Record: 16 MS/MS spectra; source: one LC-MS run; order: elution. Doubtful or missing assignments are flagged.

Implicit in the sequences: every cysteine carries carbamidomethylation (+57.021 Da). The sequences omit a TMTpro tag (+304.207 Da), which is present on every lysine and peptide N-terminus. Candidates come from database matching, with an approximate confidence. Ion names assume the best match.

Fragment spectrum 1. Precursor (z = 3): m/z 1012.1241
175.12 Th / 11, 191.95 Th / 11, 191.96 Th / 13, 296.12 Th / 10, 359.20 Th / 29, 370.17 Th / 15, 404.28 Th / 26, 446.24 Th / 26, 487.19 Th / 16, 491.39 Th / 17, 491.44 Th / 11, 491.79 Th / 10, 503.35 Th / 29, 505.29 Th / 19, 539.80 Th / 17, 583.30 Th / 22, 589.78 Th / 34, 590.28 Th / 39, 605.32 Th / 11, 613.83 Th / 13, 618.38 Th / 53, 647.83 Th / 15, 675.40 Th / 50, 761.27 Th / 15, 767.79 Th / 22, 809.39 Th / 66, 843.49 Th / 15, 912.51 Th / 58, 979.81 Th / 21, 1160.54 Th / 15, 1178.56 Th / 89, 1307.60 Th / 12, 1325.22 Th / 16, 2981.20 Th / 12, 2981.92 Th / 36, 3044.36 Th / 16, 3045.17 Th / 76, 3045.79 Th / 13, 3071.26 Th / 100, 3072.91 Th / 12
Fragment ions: [(175.12, "y1"), (359.20, "y3"), (370.17, "internal PGSQ"), (404.28, "b1"), (446.24, "y4"), (503.35, "b2"), (583.30, "y5"), (589.78, "y11 2+"), (618.38, "b3"), (675.40, "b4"), (809.39, "y7"), (843.49, "b6"), (912.51, "b7-H3PO4"), (1160.54, "y11-H2O"), (1178.56, "y11"), (1307.60, "y12")]
Proposed peptides:
* VVN(+0.98)GPAS(+79.97)PSESTSEEPGSQPEHSPSR, strong
Molecular formula: C116[13C]7H194N33[15N]2O52P
Protein's organism: Mus musculus

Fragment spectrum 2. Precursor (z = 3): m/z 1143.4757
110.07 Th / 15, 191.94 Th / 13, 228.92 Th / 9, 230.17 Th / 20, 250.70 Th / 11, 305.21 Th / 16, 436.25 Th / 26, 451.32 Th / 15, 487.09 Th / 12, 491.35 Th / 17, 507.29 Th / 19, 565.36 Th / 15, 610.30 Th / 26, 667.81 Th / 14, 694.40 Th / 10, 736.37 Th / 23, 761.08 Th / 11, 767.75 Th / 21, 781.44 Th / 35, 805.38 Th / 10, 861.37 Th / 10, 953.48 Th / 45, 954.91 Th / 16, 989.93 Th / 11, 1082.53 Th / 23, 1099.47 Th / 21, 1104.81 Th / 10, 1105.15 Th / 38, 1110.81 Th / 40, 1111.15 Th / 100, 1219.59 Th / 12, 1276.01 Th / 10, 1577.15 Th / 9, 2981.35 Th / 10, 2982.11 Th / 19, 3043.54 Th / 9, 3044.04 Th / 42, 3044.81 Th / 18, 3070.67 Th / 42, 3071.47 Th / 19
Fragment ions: [(110.07, "imm H"), (305.21, "whole tag"), (436.25, "b1"), (451.32, "y1"), (507.29, "b2"), (565.36, "y2"), (610.30, "y8 2+"), (667.81, "y9 2+"), (694.40, "y3"), (736.37, "b4"), (781.44, "y4"), (805.38, "b5-H3PO4"), (861.37, "y12 2+"), (953.48, "y6"), (989.93, "y15 2+"), (1082.53, "y7"), (1110.81, "prec-H3PO4 3+"), (1111.15, "prec-H3PO4 3+ isotope"), (1219.59, "y8")]
Proposed peptides:
* MANDS(+79.97)TETSEAGEEEEDHEGDSENK, moderate
* MANDST(+79.97)ETSEAGEEEEDHEGDSENK, very weak
* MANDSTETS(+79.97)EAGEEEEDHEGDSENK, very weak
* MANDSTET(+79.97)SEAGEEEEDHEGDSENK, very weak
The fragments leave the site open.

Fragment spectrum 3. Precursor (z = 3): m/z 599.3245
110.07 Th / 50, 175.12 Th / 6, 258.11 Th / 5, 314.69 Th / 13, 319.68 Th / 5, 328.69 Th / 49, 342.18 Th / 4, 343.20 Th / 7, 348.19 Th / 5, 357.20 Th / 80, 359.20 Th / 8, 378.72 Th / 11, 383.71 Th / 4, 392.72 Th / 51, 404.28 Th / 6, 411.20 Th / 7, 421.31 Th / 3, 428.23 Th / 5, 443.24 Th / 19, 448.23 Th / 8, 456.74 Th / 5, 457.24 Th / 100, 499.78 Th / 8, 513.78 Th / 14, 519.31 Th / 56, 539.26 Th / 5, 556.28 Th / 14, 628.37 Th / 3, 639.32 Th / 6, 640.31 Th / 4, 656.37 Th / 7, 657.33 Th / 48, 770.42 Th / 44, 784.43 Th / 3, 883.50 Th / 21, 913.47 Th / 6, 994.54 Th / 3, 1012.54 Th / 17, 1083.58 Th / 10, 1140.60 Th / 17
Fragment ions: [(110.07, "imm H"), (175.12, "y1"), (258.11, "internal GAE"), (319.68, "b3-H2O 2+"), (328.69, "b3 2+"), (342.18, "y3-NH3"), (348.19, "b4-H2O 2+"), (357.20, "b4 2+"), (359.20, "y3"), (383.71, "b5-H2O 2+"), (392.72, "b5 2+"), (404.28, "b1"), (411.20, "y4-NH3"), (428.23, "y4"), (448.23, "b6-H2O 2+"), (457.24, "b6 2+"), (513.78, "b7 2+"), (519.31, "b2"), (539.26, "y5-NH3"), (556.28, "y5"), (628.37, "a3"), (640.31, "y6-NH3"), (656.37, "b3"), (657.33, "y6"), (770.42, "y7"), (784.43, "b5"), (883.50, "y8"), (913.47, "b6"), (994.54, "y9-H2O"), (1012.54, "y9"), (1083.58, "y10"), (1140.60, "y11")]
Proposed peptides:
* VDHGAEIITQS(-18.01)PSR, strong
Molecular formula: C71[13C]7H127N21[15N]2O25
Protein's organism: Mus musculus

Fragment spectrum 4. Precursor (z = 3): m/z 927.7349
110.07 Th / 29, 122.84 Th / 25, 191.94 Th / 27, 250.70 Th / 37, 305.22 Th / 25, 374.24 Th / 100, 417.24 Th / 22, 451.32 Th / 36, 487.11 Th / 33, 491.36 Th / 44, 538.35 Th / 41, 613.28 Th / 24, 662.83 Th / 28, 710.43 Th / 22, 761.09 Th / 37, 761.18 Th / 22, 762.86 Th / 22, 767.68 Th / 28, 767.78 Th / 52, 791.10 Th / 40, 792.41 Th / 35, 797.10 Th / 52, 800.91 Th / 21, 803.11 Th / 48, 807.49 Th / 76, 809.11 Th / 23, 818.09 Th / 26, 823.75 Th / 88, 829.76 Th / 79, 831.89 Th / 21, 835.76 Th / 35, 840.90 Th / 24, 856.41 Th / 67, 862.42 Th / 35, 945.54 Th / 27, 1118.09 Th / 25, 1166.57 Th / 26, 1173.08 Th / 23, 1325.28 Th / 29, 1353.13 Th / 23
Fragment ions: [(110.07, "imm H"), (305.22, "whole tag"), (451.32, "y1"), (538.35, "y2"), (613.28, "b7 2+"), (710.43, "y4"), (807.49, "y5"), (862.42, "b4")]
Proposed peptides:
* S(+79.97)PHRS(+79.97)PVQSAES(+79.97)S(+79.97)PTASK, weak
* S(+79.97)PHRS(+79.97)PVQS(+79.97)AESS(+79.97)PTASK, very weak
* S(+79.97)PHRS(+79.97)PVQS(+79.97)AES(+79.97)SPTASK, very weak
The fragments leave the site open.
Protein's organism: Mus musculus

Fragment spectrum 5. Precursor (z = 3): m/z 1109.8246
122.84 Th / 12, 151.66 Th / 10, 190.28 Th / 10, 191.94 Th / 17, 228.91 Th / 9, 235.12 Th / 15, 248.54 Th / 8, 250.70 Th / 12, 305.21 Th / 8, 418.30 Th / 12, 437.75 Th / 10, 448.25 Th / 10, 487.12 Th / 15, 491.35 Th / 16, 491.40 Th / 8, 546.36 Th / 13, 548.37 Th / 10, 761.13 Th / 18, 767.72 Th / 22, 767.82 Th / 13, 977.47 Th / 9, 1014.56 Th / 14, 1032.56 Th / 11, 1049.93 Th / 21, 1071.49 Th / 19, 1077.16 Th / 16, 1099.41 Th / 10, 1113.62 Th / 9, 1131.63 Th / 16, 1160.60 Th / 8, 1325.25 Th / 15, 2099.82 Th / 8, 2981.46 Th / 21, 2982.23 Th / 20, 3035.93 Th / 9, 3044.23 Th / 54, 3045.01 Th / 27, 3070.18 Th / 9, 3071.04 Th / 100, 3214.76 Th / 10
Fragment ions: [(305.21, "whole tag"), (418.30, "b1"), (448.25, "y4"), (546.36, "b2"), (1014.56, "b7-H3PO4"), (1049.93, "y18-H2O 2+"), (1077.16, "prec-H3PO4 3+"), (1113.62, "b8-H3PO4"), (2099.82, "y18-NH3")]
Proposed peptides:
* IQQ(+0.98)QAGT(+79.97)VPHSQEEDSQEEEEDVSSR, very weak
* IQQQ(+0.98)AGT(+79.97)VPHSQEEDSQEEEEDVSSR, very weak
* IQQQAGTVPHSQEEDS(+79.97)QEEEEDVSSR at M+1, very weak

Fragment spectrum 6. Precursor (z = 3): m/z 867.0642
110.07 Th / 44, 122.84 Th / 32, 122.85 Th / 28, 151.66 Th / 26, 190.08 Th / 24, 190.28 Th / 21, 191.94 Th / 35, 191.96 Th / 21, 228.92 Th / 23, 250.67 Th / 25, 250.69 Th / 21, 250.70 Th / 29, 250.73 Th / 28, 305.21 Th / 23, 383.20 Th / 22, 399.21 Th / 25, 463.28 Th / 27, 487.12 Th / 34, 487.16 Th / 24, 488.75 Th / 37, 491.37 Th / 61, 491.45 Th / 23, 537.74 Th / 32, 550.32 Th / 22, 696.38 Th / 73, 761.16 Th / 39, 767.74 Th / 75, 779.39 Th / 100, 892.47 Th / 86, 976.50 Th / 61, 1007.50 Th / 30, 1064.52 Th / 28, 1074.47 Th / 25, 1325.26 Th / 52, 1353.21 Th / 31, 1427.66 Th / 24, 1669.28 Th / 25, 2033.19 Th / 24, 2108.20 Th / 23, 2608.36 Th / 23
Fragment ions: [(110.07, "imm H"), (305.21, "whole tag"), (383.20, "y7-H3PO4 2+"), (399.21, "y3"), (463.28, "b2"), (488.75, "y9-H3PO4 2+"), (537.74, "y9 2+"), (550.32, "b3"), (696.38, "y6"), (779.39, "b6"), (892.47, "b7"), (976.50, "y9-H3PO4"), (1007.50, "b8"), (1064.52, "b9"), (1074.47, "y9")]
Proposed peptides:
* SASGGDLN(+0.98)GCVTTPNS(+79.97)PSLHSR, strong
Molecular formula: C96[13C]7H169N30[15N]2O42PS
Protein's organism: Mus musculus

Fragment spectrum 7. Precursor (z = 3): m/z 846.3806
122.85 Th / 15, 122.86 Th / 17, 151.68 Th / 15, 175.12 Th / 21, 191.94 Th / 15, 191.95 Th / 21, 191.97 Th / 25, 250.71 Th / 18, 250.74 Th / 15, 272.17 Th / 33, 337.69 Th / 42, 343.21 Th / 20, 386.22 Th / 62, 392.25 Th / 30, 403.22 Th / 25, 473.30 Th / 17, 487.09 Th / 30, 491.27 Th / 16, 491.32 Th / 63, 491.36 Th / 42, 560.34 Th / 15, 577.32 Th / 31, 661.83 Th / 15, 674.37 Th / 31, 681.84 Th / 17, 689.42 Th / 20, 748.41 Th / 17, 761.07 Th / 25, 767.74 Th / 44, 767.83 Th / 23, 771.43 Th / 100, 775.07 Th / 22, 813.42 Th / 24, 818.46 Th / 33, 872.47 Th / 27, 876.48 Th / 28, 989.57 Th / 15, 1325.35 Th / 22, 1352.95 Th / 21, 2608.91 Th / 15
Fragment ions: [(175.12, "y1"), (272.17, "y2"), (337.69, "y6 2+"), (343.21, "y3"), (386.22, "y7 2+"), (392.25, "b1"), (473.30, "b2-H2O"), (491.32, "b2"), (577.32, "y5"), (674.37, "y6"), (689.42, "b4"), (771.43, "y7"), (818.46, "b5"), (872.47, "y8")]
Proposed peptides:
* SVPTETS(+79.97)EGS(+79.97)PGATPPPHAPR at M+1, weak
* SVPTET(+79.97)SEGS(+79.97)PGATPPPHAPR at M+1, very weak
* SVPTET(+79.97)S(+79.97)EGSPGATPPPHAPR at M+1, very weak
The fragments leave the site open.
Protein's organism: Mus musculus

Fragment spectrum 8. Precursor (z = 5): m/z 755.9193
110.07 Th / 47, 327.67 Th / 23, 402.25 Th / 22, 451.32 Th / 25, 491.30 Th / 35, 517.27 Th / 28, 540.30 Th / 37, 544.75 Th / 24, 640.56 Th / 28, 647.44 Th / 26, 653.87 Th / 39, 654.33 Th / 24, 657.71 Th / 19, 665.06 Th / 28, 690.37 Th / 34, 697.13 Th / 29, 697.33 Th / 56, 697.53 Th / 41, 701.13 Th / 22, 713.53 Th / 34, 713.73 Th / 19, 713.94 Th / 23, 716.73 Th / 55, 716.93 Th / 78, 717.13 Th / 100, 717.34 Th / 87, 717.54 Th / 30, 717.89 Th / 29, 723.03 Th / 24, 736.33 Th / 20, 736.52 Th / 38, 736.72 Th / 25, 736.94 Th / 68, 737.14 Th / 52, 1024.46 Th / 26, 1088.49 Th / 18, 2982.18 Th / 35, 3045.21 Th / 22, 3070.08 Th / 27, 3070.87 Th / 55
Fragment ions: [(110.07, "imm H"), (327.67, "y5 2+"), (402.25, "y3"), (517.27, "y4"), (654.33, "y5"), (736.33, "prec-H3PO4 5+"), (736.52, "prec-H3PO4 5+ isotope"), (736.72, "prec-H3PO4 5+ 2nd isotope")]
Proposed peptides:
* DLEGNS(+79.97)LKDSGHEES(+79.97)DQTDS(+79.97)EHDVQR, very weak
* DLEGNS(+79.97)LKDS(+79.97)GHEESDQTDS(+79.97)EHDVQR, very weak
* DLEGNS(+79.97)LKDSGHEESDQT(+79.97)DS(+79.97)EHDVQR, very weak
* DLEGNS(+79.97)LKDS(+79.97)GHEES(+79.97)DQTDSEHDVQR, very weak
The fragments leave the site open.

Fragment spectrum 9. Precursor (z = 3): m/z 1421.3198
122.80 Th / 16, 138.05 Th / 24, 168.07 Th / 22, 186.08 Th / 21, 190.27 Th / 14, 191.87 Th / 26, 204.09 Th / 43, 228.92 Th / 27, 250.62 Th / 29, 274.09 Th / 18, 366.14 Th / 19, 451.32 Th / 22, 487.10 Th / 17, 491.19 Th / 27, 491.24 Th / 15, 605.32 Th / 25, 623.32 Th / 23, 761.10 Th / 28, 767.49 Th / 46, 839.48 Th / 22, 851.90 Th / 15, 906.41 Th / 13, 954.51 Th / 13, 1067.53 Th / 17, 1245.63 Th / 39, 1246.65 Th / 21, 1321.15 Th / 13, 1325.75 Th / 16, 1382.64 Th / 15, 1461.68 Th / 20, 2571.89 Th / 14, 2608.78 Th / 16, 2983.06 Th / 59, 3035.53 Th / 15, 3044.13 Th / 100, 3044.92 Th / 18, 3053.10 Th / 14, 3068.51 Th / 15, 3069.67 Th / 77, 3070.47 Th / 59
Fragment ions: [(451.32, "y1"), (605.32, "b3"), (623.32, "y9 2+"), (839.48, "y5"), (906.41, "b6"), (954.51, "y6"), (1245.63, "y9"), (1461.68, "b13-H3PO4")]
Proposed peptides:
* GQN(+0.98)GEDLS(+79.97)TGGASPSAEGEPM(+15.99)SESLVQPGHDSEATK, weak

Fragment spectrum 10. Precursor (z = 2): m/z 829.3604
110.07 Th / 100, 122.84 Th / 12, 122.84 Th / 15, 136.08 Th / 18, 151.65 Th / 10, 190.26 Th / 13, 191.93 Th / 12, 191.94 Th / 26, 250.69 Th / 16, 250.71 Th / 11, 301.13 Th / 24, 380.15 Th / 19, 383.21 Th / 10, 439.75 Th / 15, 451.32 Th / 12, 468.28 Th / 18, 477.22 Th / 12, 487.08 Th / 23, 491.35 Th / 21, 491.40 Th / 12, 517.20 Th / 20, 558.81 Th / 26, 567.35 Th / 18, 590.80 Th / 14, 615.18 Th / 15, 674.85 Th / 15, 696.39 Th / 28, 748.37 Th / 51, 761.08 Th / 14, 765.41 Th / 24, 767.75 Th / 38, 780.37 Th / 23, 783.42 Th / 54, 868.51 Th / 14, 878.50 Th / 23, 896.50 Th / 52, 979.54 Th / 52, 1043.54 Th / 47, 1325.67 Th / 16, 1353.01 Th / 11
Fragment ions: [(110.07, "imm H"), (136.08, "imm Y"), (301.13, "internal HY"), (380.15, "y3-H3PO4"), (468.28, "b1"), (517.20, "y4-H3PO4"), (567.35, "b2"), (590.80, "b7 2+"), (615.18, "y4"), (696.39, "b3"), (765.41, "b4-H2O"), (780.37, "prec-H3PO4 2+"), (783.42, "b4"), (868.51, "a5"), (878.50, "b5-H2O"), (896.50, "b5"), (979.54, "b6-CH4SO"), (1043.54, "b6")]
Proposed peptides:
* YVESIM(+15.99)HYS(+79.97)E, very strong
Molecular formula: C64[13C]7H106N13[15N]2O26PS
Protein's organism: Mus musculus
Cleavage: one end was not made by the enzyme

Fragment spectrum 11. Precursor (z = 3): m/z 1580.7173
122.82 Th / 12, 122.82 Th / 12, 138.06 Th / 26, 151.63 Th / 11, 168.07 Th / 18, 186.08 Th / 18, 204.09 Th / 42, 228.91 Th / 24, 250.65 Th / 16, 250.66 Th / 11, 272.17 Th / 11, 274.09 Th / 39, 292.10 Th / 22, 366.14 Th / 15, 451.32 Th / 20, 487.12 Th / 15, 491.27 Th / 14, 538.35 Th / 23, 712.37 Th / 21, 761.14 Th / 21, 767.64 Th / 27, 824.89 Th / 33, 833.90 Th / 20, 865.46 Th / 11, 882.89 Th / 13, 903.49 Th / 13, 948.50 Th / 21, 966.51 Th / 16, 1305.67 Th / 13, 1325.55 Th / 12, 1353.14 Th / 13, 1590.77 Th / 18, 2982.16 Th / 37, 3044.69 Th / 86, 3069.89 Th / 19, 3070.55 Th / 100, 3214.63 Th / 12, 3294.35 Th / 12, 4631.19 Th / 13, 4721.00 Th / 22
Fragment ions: [(451.32, "y1"), (538.35, "y2"), (833.90, "y12-H3PO4 2+"), (865.46, "y5-H3PO4"), (882.89, "y12 2+"), (903.49, "b5"), (966.51, "y6-H3PO4"), (1590.77, "b12")]
Proposed peptides:
* NIQQDNSEAGTQPQVQTDGQQTSQSPPS(+79.97)PELTS(+79.97)EESK at M+1, very weak
* NIQQDNSEAGTQPQVQTDGQQTSQ(+0.98)SPPS(+79.97)PELTS(+79.97)EESK, very weak
A deamidated peptide is hard to tell from a heavier isotope of the unmodified one.

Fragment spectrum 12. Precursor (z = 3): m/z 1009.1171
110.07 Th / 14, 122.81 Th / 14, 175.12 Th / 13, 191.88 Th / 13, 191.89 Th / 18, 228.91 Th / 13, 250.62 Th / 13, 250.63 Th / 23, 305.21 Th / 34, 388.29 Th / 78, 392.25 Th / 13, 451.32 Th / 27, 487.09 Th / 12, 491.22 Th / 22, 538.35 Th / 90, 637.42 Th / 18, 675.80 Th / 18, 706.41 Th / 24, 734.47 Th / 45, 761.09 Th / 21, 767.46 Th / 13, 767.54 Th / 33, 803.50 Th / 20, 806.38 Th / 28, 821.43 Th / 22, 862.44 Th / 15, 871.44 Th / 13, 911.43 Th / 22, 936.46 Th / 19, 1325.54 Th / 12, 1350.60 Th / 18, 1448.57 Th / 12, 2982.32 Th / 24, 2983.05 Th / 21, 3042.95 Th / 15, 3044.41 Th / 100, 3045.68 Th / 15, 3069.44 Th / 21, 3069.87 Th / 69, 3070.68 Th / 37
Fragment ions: [(305.21, "whole tag"), (392.25, "b1"), (451.32, "y1"), (538.35, "y2"), (637.42, "y3"), (706.41, "b4"), (734.47, "y4"), (803.50, "y5-H3PO4"), (821.43, "b5"), (936.46, "b6"), (1350.60, "b10-H3PO4"), (1448.57, "b10")]
Proposed peptides:
* SNSLDDS(+79.97)TEDVQSM(+15.99)DVS(+79.97)PVSK at M+1, moderate
* SNSLDDST(+79.97)EDVQSM(+15.99)DVS(+79.97)PVSK at M+1, very weak
The fragments leave the site open.
Protein's organism: Mus musculus

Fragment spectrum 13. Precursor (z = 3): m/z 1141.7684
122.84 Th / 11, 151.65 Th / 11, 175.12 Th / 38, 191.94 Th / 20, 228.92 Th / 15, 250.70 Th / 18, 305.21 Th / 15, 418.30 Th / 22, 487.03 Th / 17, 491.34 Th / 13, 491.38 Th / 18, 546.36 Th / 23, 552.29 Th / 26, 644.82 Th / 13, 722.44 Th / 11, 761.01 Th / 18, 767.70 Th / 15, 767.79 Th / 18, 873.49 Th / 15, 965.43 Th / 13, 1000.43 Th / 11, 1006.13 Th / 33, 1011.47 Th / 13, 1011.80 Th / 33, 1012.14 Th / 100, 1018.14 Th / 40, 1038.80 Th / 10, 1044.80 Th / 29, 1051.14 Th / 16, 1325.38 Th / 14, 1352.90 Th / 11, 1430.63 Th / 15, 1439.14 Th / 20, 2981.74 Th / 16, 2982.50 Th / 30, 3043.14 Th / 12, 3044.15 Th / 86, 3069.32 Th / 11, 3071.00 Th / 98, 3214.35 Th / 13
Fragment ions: none
Proposed peptides: unknown

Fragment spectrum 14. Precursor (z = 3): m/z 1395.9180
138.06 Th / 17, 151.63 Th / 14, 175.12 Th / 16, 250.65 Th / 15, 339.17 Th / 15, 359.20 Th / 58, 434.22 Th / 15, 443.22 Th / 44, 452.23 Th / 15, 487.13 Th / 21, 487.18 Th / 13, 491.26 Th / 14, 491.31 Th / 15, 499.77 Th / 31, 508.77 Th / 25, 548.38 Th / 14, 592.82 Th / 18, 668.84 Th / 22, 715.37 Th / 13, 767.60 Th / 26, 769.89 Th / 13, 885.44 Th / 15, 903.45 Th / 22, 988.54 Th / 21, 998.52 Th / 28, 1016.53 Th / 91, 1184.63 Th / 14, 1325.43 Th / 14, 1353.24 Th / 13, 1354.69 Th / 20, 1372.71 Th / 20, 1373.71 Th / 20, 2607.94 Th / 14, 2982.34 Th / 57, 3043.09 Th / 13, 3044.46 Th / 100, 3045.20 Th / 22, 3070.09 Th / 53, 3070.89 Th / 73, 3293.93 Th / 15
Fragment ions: [(175.12, "y1"), (359.20, "y3"), (443.22, "b6-H2O 2+"), (452.23, "b6 2+"), (499.77, "b7-H2O 2+"), (508.77, "b7 2+"), (592.82, "b9 2+"), (715.37, "b4"), (769.89, "b13-H2O 2+"), (885.44, "b6-H2O"), (903.45, "b6"), (988.54, "a7"), (998.52, "b7-H2O"), (1016.53, "b7"), (1184.63, "b9"), (1354.69, "b11-H2O"), (1372.71, "b11"), (1373.71, "b11 isotope")]
Proposed peptides:
* GEHSSTLPASTPSYT(+79.97)S(+79.97)GTSPTSLSSLEEDSDSS(+79.97)PSR, very weak
* GEHSSTLPASTPSY(+79.97)TS(+79.97)GTSPTSLSSLEEDSDSS(+79.97)PSR, very weak
* GEHSSTLPASTPS(+79.97)YT(+79.97)S(+79.97)GTSPTSLSSLEEDSDSSPSR, very weak
The fragments leave the site open.

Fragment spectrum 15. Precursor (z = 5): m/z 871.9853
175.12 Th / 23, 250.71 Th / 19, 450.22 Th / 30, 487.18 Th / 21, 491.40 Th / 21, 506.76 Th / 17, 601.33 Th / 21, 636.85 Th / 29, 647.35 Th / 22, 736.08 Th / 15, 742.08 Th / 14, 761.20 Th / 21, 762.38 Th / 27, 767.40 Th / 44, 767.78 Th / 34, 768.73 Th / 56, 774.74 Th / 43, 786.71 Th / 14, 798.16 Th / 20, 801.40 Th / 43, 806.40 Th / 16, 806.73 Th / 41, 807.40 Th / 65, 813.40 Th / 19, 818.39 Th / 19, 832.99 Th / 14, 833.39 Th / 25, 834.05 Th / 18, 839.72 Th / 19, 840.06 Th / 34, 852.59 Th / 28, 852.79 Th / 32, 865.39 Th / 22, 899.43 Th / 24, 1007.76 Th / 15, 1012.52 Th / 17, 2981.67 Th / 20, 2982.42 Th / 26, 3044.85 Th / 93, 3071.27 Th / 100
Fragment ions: none
Proposed peptides: unidentified

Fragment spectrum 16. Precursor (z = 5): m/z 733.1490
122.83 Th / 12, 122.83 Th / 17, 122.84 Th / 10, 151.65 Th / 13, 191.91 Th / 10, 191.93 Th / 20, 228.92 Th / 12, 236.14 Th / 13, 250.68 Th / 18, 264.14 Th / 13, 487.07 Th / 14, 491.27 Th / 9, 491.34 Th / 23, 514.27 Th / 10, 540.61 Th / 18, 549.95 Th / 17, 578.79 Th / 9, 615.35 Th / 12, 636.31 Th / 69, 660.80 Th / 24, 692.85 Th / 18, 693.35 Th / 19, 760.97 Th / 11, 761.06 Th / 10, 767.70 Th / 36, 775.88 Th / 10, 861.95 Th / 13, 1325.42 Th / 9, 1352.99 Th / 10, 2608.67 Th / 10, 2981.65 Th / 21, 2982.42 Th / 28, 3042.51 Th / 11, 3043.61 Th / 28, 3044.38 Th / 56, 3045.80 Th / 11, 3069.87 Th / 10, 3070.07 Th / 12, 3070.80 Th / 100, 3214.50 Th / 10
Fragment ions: none
Proposed peptides: not identified

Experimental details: This one is from Mus musculus. Cleavage enzyme: trypsin. Fragmentation was carried out by HCD, with Orbitrap Fusion as the instrument.